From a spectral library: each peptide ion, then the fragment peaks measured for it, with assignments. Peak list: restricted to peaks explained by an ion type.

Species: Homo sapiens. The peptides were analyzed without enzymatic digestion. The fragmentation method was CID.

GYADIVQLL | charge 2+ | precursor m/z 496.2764
193.10 / 28 a2;
221.09 / 37 b2;
228.13 / 34 int VQ;
245.19 / 168 y2;
292.13 / 26 b3;
341.22 / 39 int IVQ;
355.23 / 88 y3-H2O;
356.22 / 72 y3-NH3;
373.24 / 667 y3;
407.16 / 203 b4;
472.31 / 980 y4;
502.23 / 51 b5-H2O;
520.24 / 1000 b5;
585.40 / 183 y5;
601.30 / 60 b6-H2O;
619.31 / 834 b6;
700.42 / 41 y6;
747.37 / 323 b7;
771.46 / 33 y7;
860.45 / 339 b8
ID confidence: 0.99

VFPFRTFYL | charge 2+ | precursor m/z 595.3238
219.15 / 76 a2;
247.14 / 68 b2;
295.17 / 32 y2;
472.26 / 1000 y7^2+;
529.78 / 132 b8^2+;
545.79 / 13 y8^2+;
647.37 / 12 b5;
846.45 / 11 y6;
895.48 / 55 b7;
943.50 / 456 y7
ID confidence: 0.99

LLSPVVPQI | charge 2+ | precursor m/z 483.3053
226.12 / 23 int PQ;
314.21 / 34 b3;
357.21 / 911 y3;
456.28 / 47 y4;
510.33 / 37 b5;
591.39 / 52 b6-H2O;
609.40 / 1000 b6;
652.40 / 49 y6;
739.44 / 36 y7;
834.51 / 41 b8
ID confidence: 0.99